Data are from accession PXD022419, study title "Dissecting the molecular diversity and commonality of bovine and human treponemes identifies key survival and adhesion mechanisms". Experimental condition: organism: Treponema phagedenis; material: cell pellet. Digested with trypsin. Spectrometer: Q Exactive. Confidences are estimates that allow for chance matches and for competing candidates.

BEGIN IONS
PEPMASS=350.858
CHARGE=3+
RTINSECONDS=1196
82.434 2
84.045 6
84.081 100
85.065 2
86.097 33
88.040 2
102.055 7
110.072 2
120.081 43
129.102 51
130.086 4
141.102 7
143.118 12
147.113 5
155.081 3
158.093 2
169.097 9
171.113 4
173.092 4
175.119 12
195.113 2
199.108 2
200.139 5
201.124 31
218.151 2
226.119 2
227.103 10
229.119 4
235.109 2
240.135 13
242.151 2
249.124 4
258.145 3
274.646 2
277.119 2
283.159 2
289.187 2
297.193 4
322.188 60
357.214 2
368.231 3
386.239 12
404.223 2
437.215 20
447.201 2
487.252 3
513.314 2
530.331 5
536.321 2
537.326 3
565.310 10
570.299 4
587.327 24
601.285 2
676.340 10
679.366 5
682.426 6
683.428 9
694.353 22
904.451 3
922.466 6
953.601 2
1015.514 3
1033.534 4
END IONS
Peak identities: y1 +R at 175.119, y2 +F at 322.188, y3 +D at 437.215, y4 +K at 565.310, y4 2+ at 283.159, y5 +E at 694.353, y6 2+ +I at 404.223, y7 +D at 922.466, b3 +KDI at 357.214, y1-NH3 at 158.093, y4-NH3 2+ at 274.646, y5-H2O at 676.340, y7-H2O at 904.451, b2-H2O at 226.119, b2-NH3 at 227.103, immonium E-H2O at 84.045, immonium K-NH3 at 84.081, immonium L/I at 86.097, immonium D at 88.040, immonium E at 102.055, immonium F at 120.081
Match: KDIEKDFR
Confidence: 99%
Elemental formula: C46H75N13O15; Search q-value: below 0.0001; Neutral mass: 1049.552 Da; Stretches of unproven order: none